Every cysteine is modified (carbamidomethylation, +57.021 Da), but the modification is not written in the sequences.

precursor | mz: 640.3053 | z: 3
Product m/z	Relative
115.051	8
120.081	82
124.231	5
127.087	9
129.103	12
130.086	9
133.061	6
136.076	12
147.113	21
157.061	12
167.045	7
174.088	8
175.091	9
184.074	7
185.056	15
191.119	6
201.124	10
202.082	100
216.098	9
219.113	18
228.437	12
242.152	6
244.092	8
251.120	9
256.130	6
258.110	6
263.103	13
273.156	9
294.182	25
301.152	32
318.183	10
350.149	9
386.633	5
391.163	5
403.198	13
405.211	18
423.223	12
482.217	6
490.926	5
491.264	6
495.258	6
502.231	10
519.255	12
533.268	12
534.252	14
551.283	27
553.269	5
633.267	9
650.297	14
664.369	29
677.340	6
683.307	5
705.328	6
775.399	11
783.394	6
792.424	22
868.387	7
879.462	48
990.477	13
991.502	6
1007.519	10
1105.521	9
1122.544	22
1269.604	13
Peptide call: SNVFAMFDQSQIQEFK
How sure: 99%
Close rivals: nothing close
Matched intensity: 78% | Specificity: one end was not made by the enzyme | Order not shown by the fragments: S1-N2, F4-A5
Annotation: 202.082 is b2, 120.081 is F immonium, 879.462 is y7, 301.152 is b3, 664.369 is y5, 551.283 is y4, 294.182 is y2, 792.424 is y6, 1122.544 is y9, 147.113 is y1, 405.211 is y3-H2O, 219.113 is internal-FA, 185.056 is b2-NH3, 534.252 is y4-NH3, 650.297 is b6, 1269.604 is y10, 263.103 is internal-FD, 423.223 is y3, 519.255 is b5, 129.103 is y1-H2O, 533.268 is y4-H2O, 775.399 is y6-NH3, 318.183 is internal-VFA, 502.231 is b5-NH3, 1007.519 is y8, 216.098 is internal-QS, 130.086 is y1-NH3, 633.267 is b6-NH3, 1105.521 is y9-NH3, 273.156 is a3, 174.088 is a2, 244.092 is internal-DQ, 184.074 is b2-H2O, 242.152 is internal-QI, 495.258 is y8-H2O^2+, 191.119 is internal-FA-CO, 491.264 is a5, 258.110 is internal-QE, 391.163 is internal-FDQ

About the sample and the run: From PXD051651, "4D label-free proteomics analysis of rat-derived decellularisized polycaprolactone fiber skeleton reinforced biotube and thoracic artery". The specimen is from Rattus norvegicus. Conditions of this sample: material: decellularized polycaprolactone fiber reinforced biotube. Digested with trypsin. Acquired on Orbitrap Fusion with HCD.